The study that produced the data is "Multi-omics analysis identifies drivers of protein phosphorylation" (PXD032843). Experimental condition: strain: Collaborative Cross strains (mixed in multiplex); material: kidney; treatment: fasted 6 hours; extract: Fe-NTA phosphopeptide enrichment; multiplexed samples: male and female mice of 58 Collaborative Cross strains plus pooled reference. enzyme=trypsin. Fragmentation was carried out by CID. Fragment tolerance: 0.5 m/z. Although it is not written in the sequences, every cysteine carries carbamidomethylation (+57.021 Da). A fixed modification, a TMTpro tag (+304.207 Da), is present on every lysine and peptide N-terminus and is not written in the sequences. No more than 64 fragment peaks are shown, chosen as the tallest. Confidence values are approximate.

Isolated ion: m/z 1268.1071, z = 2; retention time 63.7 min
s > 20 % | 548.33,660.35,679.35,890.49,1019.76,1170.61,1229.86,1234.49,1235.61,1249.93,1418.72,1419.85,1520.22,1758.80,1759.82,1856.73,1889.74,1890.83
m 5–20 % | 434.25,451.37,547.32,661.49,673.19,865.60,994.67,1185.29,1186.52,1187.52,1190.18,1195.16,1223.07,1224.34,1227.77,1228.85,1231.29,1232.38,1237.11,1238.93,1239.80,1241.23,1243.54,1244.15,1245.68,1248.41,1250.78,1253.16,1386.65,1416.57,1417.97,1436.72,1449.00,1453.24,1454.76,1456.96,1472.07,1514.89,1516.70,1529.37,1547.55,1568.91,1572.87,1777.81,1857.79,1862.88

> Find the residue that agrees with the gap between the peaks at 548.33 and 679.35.
Between the peaks lies a gap of 131.02, matching methionine (M), for which the residue mass is 131.04.

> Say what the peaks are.
* 451.37 = y1
* 548.33 = y2
* 679.35 = y3
* 1516.70 = y10
* 434.25 = b1
* 547.32 = b2
* 660.35 = b3
* 890.49 = b5
* 1856.73 = b13
* 1418.72 = y10-H3PO4
* 1777.81 = y13-H3PO4
* 1758.80 = b13-H3PO4
* 1889.74 = b14-H3PO4
* 661.49 = b3 isotope
* 1419.85 = y10-H3PO4 isotope
* 1759.82 = b13-H3PO4 isotope

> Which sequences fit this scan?
1. EIITEEPS(ph)EEEADMPK (99%)

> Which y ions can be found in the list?
y1, y2, y3 and y10.

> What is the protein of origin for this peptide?
Nucleolar RNA helicase 2 (Ddx21, Q9JIK5), residues 111 to 126.

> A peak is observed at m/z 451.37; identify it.
The peak at m/z 451.37 is y1: the last residue (K), charge 1+.